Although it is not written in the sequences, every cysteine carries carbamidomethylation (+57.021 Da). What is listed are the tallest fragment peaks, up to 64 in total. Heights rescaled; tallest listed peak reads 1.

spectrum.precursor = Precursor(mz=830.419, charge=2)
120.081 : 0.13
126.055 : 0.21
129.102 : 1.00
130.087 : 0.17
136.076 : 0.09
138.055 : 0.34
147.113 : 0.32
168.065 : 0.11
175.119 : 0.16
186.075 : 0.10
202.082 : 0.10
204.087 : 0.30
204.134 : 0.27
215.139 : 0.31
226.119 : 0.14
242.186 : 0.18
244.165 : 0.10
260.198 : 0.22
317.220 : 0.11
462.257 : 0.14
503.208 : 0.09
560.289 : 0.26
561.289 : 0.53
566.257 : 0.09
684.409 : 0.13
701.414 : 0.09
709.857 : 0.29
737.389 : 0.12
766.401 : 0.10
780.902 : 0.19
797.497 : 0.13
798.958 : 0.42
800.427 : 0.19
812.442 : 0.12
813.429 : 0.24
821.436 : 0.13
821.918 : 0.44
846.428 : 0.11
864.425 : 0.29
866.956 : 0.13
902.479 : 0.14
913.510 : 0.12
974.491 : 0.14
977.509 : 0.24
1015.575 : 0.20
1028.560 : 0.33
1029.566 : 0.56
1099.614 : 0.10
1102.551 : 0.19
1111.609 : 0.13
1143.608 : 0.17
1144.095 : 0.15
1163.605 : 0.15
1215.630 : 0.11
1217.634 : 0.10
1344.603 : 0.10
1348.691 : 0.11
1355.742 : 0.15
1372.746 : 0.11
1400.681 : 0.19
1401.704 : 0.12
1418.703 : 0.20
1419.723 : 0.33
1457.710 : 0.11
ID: VSNSDKPLIQ(deam)DSDLK (confidence 0.75); or VSN(deam)SDKPLIQDSDLK (confidence 0.10)
Positional isomers that this scan does not fully resolve.
Fragment assignments under the best match: 129.102 is y1-H2O, 130.087 is y1-NH3, 147.113 is y1, 242.186 is y2-H2O, 260.198 is y2, 462.257 is y4, 503.208 is b5, 737.389 is y13(2+), 780.902 is y14(2+), 821.436 is parent-H2O(2+), 821.918 is parent-NH3(2+), 1029.566 is y9, 1400.681 is b13

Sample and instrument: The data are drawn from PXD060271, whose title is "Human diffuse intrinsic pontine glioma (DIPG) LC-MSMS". The material is from Homo sapiens. Enzyme used for proteolysis: trypsin. Run on Q Exactive HF, fragmented with HCD.